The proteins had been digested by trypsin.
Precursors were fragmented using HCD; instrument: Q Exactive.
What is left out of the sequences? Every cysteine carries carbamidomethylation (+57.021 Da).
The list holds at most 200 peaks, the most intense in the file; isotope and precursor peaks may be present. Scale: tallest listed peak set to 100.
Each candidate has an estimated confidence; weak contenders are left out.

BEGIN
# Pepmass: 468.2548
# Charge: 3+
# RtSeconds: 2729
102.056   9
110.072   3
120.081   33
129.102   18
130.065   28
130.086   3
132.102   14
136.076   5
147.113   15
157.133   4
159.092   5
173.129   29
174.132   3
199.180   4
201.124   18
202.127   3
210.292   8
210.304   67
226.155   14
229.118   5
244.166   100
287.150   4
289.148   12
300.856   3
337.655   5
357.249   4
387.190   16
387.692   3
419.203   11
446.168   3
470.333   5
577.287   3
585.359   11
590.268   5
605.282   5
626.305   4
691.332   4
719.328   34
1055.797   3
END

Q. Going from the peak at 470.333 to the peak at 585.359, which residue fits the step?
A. The spacing comes out at 115.026. That corresponds to aspartate (D), residue mass 115.027.

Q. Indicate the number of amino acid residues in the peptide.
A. 11 residues.

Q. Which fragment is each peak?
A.
immonium F	120.081
y1-H2O	129.102
y1-NH3	130.086
y1	147.113
immonium W	159.092
int DL-CO	201.124
int DL-CO+i	202.127
y2-H2O	226.155
int DL	229.118
y2	244.166
b2-NH3	287.150
y3	357.249
b3	419.203
y4	470.333
a4	577.287
y5	585.359
b4	605.282
a5	691.332
b5	719.328

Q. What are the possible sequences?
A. FRDWNVDLIPK
Estimated probability: 0.99

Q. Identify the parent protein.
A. Rab GDP dissociation inhibitor (A0A1I8FHG1), residues 53 to 63 (not unique: other genes encoding it, 4).